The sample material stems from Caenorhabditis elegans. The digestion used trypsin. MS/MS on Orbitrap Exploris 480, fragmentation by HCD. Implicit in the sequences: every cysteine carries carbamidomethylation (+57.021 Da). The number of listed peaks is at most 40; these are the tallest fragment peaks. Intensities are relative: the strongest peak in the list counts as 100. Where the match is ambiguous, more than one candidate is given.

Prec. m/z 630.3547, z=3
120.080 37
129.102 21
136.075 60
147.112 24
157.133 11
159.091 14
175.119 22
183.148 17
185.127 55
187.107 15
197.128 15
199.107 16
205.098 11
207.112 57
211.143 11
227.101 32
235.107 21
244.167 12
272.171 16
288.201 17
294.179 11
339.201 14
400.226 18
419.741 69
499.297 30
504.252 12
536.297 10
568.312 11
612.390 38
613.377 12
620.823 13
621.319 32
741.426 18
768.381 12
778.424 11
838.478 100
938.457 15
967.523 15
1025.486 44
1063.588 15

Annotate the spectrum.
y1	175.119
y2	272.171
y3	400.226
y4	499.297
y5	612.390
y6	741.426
y7	838.478
y7^2	419.741
y8	967.523
b2	185.127
a2	157.133
int(PIQ)	339.201

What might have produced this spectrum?
LAVPIQQTAEPEIVQPR (99%)

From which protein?
CUE domain-containing protein (tli-1, Q93565), residues 25 to 41.

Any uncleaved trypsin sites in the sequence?
Zero missed sites.

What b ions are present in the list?
b2.

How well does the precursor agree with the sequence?
theoretical_mz=630.3545; error=+0.2 ppm.